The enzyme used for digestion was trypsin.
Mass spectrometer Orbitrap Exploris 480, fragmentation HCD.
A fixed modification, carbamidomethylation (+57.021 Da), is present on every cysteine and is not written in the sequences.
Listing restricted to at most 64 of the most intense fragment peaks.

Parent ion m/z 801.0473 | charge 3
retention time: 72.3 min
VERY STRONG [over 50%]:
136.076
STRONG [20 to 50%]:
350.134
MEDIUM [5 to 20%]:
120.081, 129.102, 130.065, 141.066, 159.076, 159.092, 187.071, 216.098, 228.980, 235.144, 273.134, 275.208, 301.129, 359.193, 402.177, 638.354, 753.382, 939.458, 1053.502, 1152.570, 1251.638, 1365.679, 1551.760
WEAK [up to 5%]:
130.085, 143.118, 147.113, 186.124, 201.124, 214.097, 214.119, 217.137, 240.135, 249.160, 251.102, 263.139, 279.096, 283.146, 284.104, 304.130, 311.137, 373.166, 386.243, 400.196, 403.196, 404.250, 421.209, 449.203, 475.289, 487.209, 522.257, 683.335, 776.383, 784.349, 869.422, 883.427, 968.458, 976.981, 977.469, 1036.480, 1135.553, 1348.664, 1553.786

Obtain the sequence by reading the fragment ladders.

A precursor at m/z 801.0473 with charge 3+ means a neutral mass of 2400.120 Da.

y ladder, starting at 19.018 for water plus a proton, read from the C-terminus:
y1 147.113: +128.095 = K
y2 275.208: +128.095 = K
y3 404.250: +129.042 = E
y4 475.289: +71.039 = A
y5 638.354: +163.065 = Y
y6 753.382: +115.028 = D
y7 939.458: +186.076 = W
y8 1053.502: +114.044 = N
y9 1152.570: +99.068 = V
y10 1251.638: +99.068 = V
y11 1365.679: +114.041 = N
y12 1551.760: +186.081 = W
From the final y ion to the whole peptide (MH+): 849.37 = an open gap

b series (read from the N-terminus; start 1.007, a proton):
b ion 187.071: +186.064 = a gap that could be W, or A + D, or E + G
b ion 350.134: +163.063 = Y
b ion 449.203: +99.069 = V

Across the two ladders, b 449.203 to the complement of y 1551.760: 401.17 = an open gap

What the steps support is [186.064]YV[401.17]WNVVNWDYAEKK; they leave the rest open.

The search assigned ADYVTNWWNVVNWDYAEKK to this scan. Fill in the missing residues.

Gap 186.064 -> AD (186.064)
Gap 401.17 -> TNW (401.170)
Calculated mass 2400.117 Da; observed 2400.120 Da.

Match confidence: very high, 99%
Peak labels: 129.10 -> y1-H2O, 130.09 -> y1-NH3, 136.08 -> Imm-Y, 147.11 -> y1, 159.08 -> a2, 159.09 -> Imm-W, 186.12 -> NV-CO internal, 187.07 -> b2, 201.12 -> VT internal, 214.12 -> NV internal, 216.10 -> TN internal, 235.14 -> YV-CO internal, 251.10 -> DY-CO internal, 263.14 -> YV internal, 273.13 -> NW-CO internal, 275.21 -> y2, 279.10 -> DY internal, 301.13 -> NW internal, 350.13 -> b3, 373.17 -> WW internal, 386.24 -> y3-H2O, 400.20 -> WNV internal, 402.18 -> TNW internal, 404.25 -> y3, 421.21 -> a4, 449.20 -> b4, 475.29 -> y4, 487.21 -> NWW internal, 638.35 -> y5, 753.38 -> y6, 776.38 -> y12^2+, 869.42 -> y13^2+, 939.46 -> y7, 968.46 -> y15-NH3^2+, 1036.48 -> y8-NH3, 1053.50 -> y8, 1135.55 -> y9-NH3, 1152.57 -> y9, 1251.64 -> y10, 1348.66 -> y11-NH3, 1365.68 -> y11, 1551.76 -> y12